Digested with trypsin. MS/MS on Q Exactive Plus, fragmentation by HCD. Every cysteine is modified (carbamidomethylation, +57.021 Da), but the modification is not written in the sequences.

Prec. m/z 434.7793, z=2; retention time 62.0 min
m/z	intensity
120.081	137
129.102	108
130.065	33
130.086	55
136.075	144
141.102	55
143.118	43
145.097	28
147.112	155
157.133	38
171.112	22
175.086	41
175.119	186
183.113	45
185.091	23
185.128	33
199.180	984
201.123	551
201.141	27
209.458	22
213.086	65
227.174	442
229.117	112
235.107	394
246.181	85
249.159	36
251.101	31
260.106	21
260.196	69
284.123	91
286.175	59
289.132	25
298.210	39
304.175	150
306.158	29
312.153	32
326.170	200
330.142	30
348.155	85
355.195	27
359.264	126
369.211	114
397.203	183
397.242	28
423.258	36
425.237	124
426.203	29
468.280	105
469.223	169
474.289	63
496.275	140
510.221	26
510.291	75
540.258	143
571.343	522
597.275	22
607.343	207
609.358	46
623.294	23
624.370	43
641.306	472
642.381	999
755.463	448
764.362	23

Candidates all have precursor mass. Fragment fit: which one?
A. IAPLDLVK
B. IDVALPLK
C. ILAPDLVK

C
Compare the matched b and y ions: 7 for A, 5 for B and 11 for C.

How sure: 0.99
Identified fragments: 147.112 (y1), 246.181 (y2), 359.264 (y3), 474.289 (y4), 571.343 (y5), 286.175 (y5 2+), 642.381 (y6), 755.463 (y7), 227.174 (b2), 298.210 (b3), 510.291 (b5), 129.102 (y1-H2O), 130.086 (y1-NH3), 624.370 (y6-H2O), 199.180 (a2), 157.133 (int. LA-CO), 185.091 (int. PD-CO), 185.128 (int. LA), 201.123 (int. DL-CO), 213.086 (int. PD), 229.117 (int. DL), 284.123 (int. APD), 326.170 (int. PDL), 425.237 (int. PDLV)